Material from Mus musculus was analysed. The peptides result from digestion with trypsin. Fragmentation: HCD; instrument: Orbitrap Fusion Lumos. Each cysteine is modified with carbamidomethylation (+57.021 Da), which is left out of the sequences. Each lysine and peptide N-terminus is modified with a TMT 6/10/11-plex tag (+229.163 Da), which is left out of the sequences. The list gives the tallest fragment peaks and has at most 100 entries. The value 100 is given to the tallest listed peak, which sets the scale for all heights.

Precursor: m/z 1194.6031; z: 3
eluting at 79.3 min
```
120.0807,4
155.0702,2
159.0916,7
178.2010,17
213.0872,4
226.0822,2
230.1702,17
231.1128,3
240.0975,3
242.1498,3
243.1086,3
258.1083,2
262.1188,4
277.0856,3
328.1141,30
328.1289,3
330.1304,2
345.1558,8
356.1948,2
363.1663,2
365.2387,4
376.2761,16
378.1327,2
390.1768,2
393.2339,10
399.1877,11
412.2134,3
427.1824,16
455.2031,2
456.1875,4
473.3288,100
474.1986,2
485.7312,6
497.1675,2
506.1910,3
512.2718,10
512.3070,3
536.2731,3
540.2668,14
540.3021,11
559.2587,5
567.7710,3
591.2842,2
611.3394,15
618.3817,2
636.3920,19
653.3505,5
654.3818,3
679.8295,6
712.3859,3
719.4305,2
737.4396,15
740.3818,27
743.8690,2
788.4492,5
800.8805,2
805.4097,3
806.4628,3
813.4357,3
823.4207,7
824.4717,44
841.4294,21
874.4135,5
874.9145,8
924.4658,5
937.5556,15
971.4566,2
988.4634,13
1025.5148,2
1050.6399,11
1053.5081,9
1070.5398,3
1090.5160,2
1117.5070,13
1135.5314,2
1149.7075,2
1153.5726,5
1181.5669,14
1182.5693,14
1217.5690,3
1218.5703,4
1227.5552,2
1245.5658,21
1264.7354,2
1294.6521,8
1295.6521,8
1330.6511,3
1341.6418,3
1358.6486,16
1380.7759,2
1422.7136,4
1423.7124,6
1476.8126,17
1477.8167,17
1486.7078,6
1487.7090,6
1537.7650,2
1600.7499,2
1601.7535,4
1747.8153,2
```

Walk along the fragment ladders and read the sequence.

Given a precursor m/z of 1194.6031 and a charge of 3+, the neutral mass equals 3580.787 Da.

With water plus a proton (19.018) as the starting point, the y ladder from the C-terminus reads:
y1 376.2761: +357.2583 = K(+229.16)
y2 473.3288: +97.0527 = P
y3 636.3920: +163.0632 = Y
y4 737.4396: +101.0476 = T
y5 824.4717: +87.0321 = S
y6 937.5556: +113.0839 = L/I
y7 1050.6399: +113.0843 = L/I
y8 1149.7075: +99.0676 = V
y9 1264.7354: +115.0279 = D
y11 1476.8126: +212.0772 = possibly D + P
From the final y ion to the whole peptide (MH+): 2104.98 = an unassigned stretch

b ladder, starting at 1.007 for a proton, read from the N-terminus:
b1 393.2339: +392.2266 = Y with the terminal +229.16
b2 540.3021: +147.0682 = F
b3 611.3394: +71.0373 = A
b4 740.3818: +129.0424 = E
b5 841.4294: +101.0476 = T
b6 988.4634: +147.0340 = M(+15.99)
b7 1117.5070: +129.0436 = E
b8 1245.5658: +128.0588 = Q
b9 1358.6486: +113.0828 = L/I
b10 1486.7078: +128.0592 = Q
b11 1600.7499: +114.0421 = N
b12 1747.8153: +147.0654 = F

Across the two ladders, b 1747.8153 to the complement of y 1476.8126: 358.17 = an unassigned stretch

These singly charged ions give only part of the sequence: YFAETM[Oxidation]EQLQNF[358.17][212.0772]DVLLSTYPK. Each L may be isoleucine.

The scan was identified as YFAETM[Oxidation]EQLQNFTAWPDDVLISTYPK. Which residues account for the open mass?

TAW accounts for the 358.17 gap (calc. 358.164).
PD accounts for the 212.0772 gap (calc. 212.080).
Peptide mass: 3580.784 Da (calculated).

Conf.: 99%
Fragment annotation: immonium F (120.0807) | immonium W (159.0916) | int. PD (213.0872) | cleaved tag (230.1702) | int. EQ-18 (240.0975) | int. QL (242.1498) | int. QN (243.1086) | int. EQ (258.1083) | int. NF (262.1188) | int. M[Oxidation]E (277.0856) | int. PDD (328.1141) | int. DDV (330.1304) | int. NFT-18 (345.1558) | int. LQN (356.1948) | int. NFT (363.1663) | a1 (365.2387) | y1 (376.2761) | int. ETM[Oxidation] (378.1327) | int. QNF (390.1768) | b1 (393.2339) | int. PDDV (427.1824) | y2 (473.3288) | int. TM[Oxidation]EQ (506.1910) | a2 (512.3070) | int. PDDVL (540.2668) | b2 (540.3021) | b3 (611.3394) | y3-18 (618.3817) | y3 (636.3920) | int. PDDVLI (653.3505) | a4 (712.3859) | y4-18 (719.4305) | y4 (737.4396) | b4 (740.3818) | y5-18 (806.4628) | a5 (813.4357) | b5-18 (823.4207) | y5 (824.4717) | b5 (841.4294) | b6-64 (924.4658) | y6 (937.5556) | b6 (988.4634) | y7 (1050.6399) | b7-64 (1053.5081) | b7 (1117.5070) | y8 (1149.7075) | b8-64 (1181.5669) | b8-64+i (1182.5693) | a8 (1217.5690) | a8+i (1218.5703) | b8-18 (1227.5552) | b8 (1245.5658) | y9 (1264.7354) | b9-64 (1294.6521) | b9-64+i (1295.6521) | a9 (1330.6511) | b9 (1358.6486) | b10-64 (1422.7136) | b10-64+i (1423.7124) | y11 (1476.8126) | y11+i (1477.8167) | b10 (1486.7078) | b10+i (1487.7090) | b11 (1600.7499) | b11+i (1601.7535) | b12 (1747.8153)